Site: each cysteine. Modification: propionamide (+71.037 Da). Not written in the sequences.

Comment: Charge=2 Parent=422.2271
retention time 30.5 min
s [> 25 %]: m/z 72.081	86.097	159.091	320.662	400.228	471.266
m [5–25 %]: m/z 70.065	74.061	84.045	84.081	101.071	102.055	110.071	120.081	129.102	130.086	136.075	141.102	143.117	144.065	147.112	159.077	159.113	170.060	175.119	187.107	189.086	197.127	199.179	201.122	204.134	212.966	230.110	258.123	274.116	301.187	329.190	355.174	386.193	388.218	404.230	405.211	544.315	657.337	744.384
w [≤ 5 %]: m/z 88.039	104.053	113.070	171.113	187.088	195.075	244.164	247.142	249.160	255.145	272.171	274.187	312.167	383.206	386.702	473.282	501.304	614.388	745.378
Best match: VSWAAGPR (very strong)
Modified residues: none
Calculated monoisotopic mass: 842.4399 Da
Precursor error: -0.3 ppm
Cleavages seen: 7 of 7
Protein match: ATP-binding cassette sub-family B member 6 (ABCB6, A5D7P7)
Protein's organism: Bos taurus
Residues the ladder does not order: none
Fragment matches: 70.07 Imm-P, 72.08 Imm-V, 159.09 Imm-W, 159.11 a2, 175.12 y1, 187.11 b2, 255.15 y2-NH3, 258.12 int WA, 272.17 y2, 274.12 int SW, 312.17 y3-NH3, 320.66 y6-NH3++, 329.19 y3, 355.17 b3-H2O, 383.21 y4-NH3, 400.23 y4, 471.27 y5, 657.34 y6, 744.38 y7

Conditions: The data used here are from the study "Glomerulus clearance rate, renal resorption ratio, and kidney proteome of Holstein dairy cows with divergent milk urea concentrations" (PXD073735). Derived from Bos taurus. Sample conditions: strain: German Holstein; material: kidney cortex and medulla; medium: total mixed ration, 15% crude protein. The protein sample was treated with trypsin for digestion. Measurements were performed with Q Exactive HF as the instrument.